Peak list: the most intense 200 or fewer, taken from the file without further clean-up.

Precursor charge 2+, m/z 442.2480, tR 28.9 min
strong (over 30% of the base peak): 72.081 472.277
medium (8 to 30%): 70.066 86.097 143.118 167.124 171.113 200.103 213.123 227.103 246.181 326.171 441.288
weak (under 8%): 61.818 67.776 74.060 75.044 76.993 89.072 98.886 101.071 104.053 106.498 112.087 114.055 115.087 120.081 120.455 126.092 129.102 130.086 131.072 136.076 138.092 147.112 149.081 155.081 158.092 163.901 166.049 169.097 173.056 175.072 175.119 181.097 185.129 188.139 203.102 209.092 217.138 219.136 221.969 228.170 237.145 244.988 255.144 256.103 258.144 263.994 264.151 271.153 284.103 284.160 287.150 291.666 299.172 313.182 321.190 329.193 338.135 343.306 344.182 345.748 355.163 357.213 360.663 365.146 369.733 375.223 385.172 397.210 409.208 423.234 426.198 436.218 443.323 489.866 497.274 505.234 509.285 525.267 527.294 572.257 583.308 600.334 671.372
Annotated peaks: 147.112: y1 +K; 246.181: y2 +V; 375.223: y3 +E; 472.277: y4 +P; 600.334: y5 +Q; 671.372: y6 +A; 114.055: b1 +[+42.0106]-A; 213.123: b2 +V; 284.160: b3 +A; 129.102: y1-H2O; 130.086: y1-NH3; 228.170: y2-H2O; 357.213: y3-H2O; 583.308: y5-NH3; 291.666: y5-H2O(2+); 185.129: a2; 143.118: internal VA-CO; 171.113: internal VA; 200.103: internal AQ; 209.092: internal PE-H2O; 227.103: internal PE; 299.172: internal VAQ; 326.171: internal PEV; 355.163: internal QPE; 426.198: internal AQPE; 70.066: imm. P; 72.081: imm. V; 101.071: imm. Q
Call: [+42.0106]-AVAQPEVK
ID confidence: very high
Molecular formula: C39H66N10O13
Share of listed intensity explained: 73%

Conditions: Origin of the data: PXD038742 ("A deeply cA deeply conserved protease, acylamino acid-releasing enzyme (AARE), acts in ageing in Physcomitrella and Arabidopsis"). The sample: organism: Physcomitrella patens. Cleaved with trypsin. Instrument for these spectra: Q Exactive.